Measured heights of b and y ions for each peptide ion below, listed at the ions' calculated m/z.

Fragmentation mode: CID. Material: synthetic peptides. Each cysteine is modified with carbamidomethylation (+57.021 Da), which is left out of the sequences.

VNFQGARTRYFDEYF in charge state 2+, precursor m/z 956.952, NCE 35
mass 515.7807, intensity 2, assignment b9^2;
mass 670.8466, intensity 3, assignment b11^2;
mass 720.2875, intensity 2, assignment y5;
mass 728.3600, intensity 100, assignment b12^2;
mass 773.4053, intensity 2, assignment b7;
mass 792.8813, intensity 18, assignment b13^2;
mass 850.3968, intensity 2, assignment y13^2;
mass 874.4530, intensity 7, assignment b8;
mass 883.3509, intensity 20, assignment y6;
mass 907.4183, intensity 2, assignment y14^2;
mass 1039.4520, intensity 1, assignment y7;
mass 1140.4996, intensity 3, assignment y8

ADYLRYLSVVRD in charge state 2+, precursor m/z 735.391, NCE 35
mass 560.8273, intensity 1, assignment y9^2;
mass 575.3148, intensity 6, assignment y5;
mass 619.3198, intensity 2, assignment b5;
mass 642.3589, intensity 100, assignment y10^2;
mass 668.8723, intensity 10, assignment b11^2;
mass 688.3988, intensity 3, assignment y6;
mass 699.8724, intensity 2, assignment y11^2;
mass 851.4622, intensity 7, assignment y7;
mass 895.4672, intensity 3, assignment b7;
mass 982.4993, intensity 2, assignment b8;
mass 1081.5676, intensity 4, assignment b9;
mass 1180.6361, intensity 3, assignment b10

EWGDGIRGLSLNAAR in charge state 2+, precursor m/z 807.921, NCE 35
mass 544.3202, intensity 1, assignment y5;
mass 564.3358, intensity 100, assignment y11^2;
mass 621.8493, intensity 4, assignment y12^2;
mass 631.3522, intensity 7, assignment y6;
mass 650.3600, intensity 3, assignment y13^2;
mass 685.3466, intensity 3, assignment b13^2;
mass 720.8651, intensity 1, assignment b14^2;
mass 743.3997, intensity 70, assignment y14^2;
mass 744.4363, intensity 15, assignment y7;
mass 801.4577, intensity 14, assignment y8;
mass 814.3842, intensity 1, assignment b7;
mass 1440.7230, intensity 7, assignment b14

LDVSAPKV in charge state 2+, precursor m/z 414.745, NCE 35
mass 229.1183, intensity 54, assignment b2;
mass 246.1812, intensity 15, assignment y2;
mass 251.1552, intensity 3, assignment y5^2;
mass 300.6894, intensity 18, assignment y6^2;
mass 328.1867, intensity 30, assignment b3;
mass 343.2340, intensity 29, assignment y3;
mass 356.2054, intensity 13, assignment b7^2;
mass 486.2558, intensity 9, assignment b5;
mass 501.3031, intensity 95, assignment y5;
mass 583.3086, intensity 1, assignment b6;
mass 600.3715, intensity 100, assignment y6;
mass 711.4036, intensity 6, assignment b7;
mass 715.3985, intensity 14, assignment y7

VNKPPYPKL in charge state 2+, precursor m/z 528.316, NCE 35
mass 214.1186, intensity 13, assignment b2;
mass 260.1969, intensity 2, assignment y2;
mass 260.6601, intensity 2, assignment y4^2;
mass 268.6632, intensity 2, assignment b5^2;
mass 342.2136, intensity 10, assignment b3;
mass 357.2496, intensity 22, assignment y3;
mass 357.7129, intensity 5, assignment y6^2;
mass 421.7604, intensity 16, assignment y7^2;
mass 439.2664, intensity 2, assignment b4;
mass 462.7687, intensity 21, assignment b8^2;
mass 478.7818, intensity 27, assignment y8^2;
mass 520.3130, intensity 38, assignment y4;
mass 617.3657, intensity 5, assignment y5;
mass 699.3824, intensity 20, assignment b6;
mass 714.4185, intensity 100, assignment y6;
mass 796.4352, intensity 4, assignment b7;
mass 842.5134, intensity 23, assignment y7;
mass 924.5302, intensity 4, assignment b8;
mass 956.5564, intensity 3, assignment y8

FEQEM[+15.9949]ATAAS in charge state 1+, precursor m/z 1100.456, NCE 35
mass 405.1768, intensity 2, assignment b3;
mass 567.2443, intensity 1, assignment y6;
mass 681.2549, intensity 1, assignment b5;
mass 696.2869, intensity 3, assignment y7;
mass 752.2920, intensity 8, assignment b6;
mass 824.3455, intensity 5, assignment y8;
mass 853.3397, intensity 12, assignment b7;
mass 924.3768, intensity 59, assignment b8;
mass 953.3881, intensity 3, assignment y9;
mass 995.4139, intensity 100, assignment b9

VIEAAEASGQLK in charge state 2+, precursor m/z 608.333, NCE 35
mass 213.1598, intensity 23, assignment b2;
mass 260.1969, intensity 10, assignment y2;
mass 342.2024, intensity 17, assignment b3;
mass 388.2554, intensity 8, assignment y3;
mass 402.2165, intensity 1, assignment y8^2;
mass 413.2395, intensity 20, assignment b4;
mass 445.2769, intensity 68, assignment y4;
mass 484.2766, intensity 33, assignment b5;
mass 502.2564, intensity 22, assignment y10^2;
mass 532.3090, intensity 62, assignment y5;
mass 558.7984, intensity 7, assignment y11^2;
mass 603.3461, intensity 19, assignment y6;
mass 613.3192, intensity 2, assignment b6;
mass 684.3563, intensity 36, assignment b7;
mass 732.3887, intensity 74, assignment y7;
mass 771.3883, intensity 37, assignment b8;
mass 803.4258, intensity 55, assignment y8;
mass 828.4098, intensity 6, assignment b9;
mass 874.4629, intensity 50, assignment y9;
mass 956.4683, intensity 20, assignment b10;
mass 1003.5055, intensity 100, assignment y10;
mass 1069.5524, intensity 25, assignment b11;
mass 1116.5895, intensity 1, assignment y11

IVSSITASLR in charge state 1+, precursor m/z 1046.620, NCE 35
mass 300.1918, intensity 3, assignment b3;
mass 375.2350, intensity 38, assignment y3;
mass 387.2238, intensity 35, assignment b4;
mass 446.2722, intensity 56, assignment y4;
mass 500.3079, intensity 30, assignment b5;
mass 547.3198, intensity 100, assignment y5;
mass 601.3555, intensity 49, assignment b6;
mass 660.4039, intensity 92, assignment y6;
mass 672.3926, intensity 34, assignment b7;
mass 747.4359, intensity 74, assignment y7;
mass 759.4247, intensity 25, assignment b8;
mass 834.4680, intensity 47, assignment y8;
mass 872.5088, intensity 18, assignment b9;
mass 933.5364, intensity 34, assignment y9